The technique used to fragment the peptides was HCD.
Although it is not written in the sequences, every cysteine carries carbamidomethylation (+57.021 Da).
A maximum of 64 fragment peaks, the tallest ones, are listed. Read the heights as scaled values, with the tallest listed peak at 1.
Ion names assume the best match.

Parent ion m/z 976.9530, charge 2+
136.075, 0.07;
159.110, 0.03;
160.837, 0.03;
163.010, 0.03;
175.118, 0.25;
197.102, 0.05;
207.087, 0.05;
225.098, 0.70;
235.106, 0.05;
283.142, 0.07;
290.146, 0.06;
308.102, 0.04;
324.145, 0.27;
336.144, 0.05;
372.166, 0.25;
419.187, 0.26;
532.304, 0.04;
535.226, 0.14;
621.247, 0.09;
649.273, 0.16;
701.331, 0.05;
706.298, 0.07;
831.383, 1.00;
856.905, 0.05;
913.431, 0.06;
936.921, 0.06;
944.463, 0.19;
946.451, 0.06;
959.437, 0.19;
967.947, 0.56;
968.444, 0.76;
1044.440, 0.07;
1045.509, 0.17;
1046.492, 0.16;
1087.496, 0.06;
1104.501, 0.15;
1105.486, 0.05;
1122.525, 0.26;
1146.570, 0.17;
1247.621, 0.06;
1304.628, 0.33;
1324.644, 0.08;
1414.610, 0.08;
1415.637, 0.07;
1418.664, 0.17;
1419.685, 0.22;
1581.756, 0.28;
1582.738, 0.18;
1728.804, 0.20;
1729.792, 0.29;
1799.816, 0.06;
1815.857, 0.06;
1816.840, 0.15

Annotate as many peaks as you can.
y1	175.118
y2	290.146
y3	419.187
y5	621.247
y7	831.383
y8	944.463
y9	1045.509
y10	1146.570
y11	1247.621
y12	1304.628
y13	1418.664
y14	1581.756
y15	1728.804
y16	1815.857
b2	225.098
b3	372.166
b4	535.226
b5	649.273
b6	706.298
b10	1122.525
b13	1419.685
b2-H2O	207.087
b10-H2O	1104.501
b10-NH3	1105.486
a2	197.102
precursor-H2O²⁺	967.947
precursor-NH3²⁺	968.444
internal SF	235.106
immonium Y	136.075

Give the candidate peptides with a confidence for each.
HSFYNGTTTLPISDEDR
Confidence in the match: confident, 99%

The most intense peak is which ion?
At m/z 831.383 the ion is y7, which denotes the last 7 residues (PISDEDR), charge 1+.

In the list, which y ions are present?
y1, y2, y3, y5, y7, y8, y9, y10, y11, y12, y13, y14, y15 and y16.

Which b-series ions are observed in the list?
b2, b3, b4, b5, b6, b10 and b13.

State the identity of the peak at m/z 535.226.
For m/z 535.226, the assignment is b4: the first 4 residues (HSFY), charge 1+.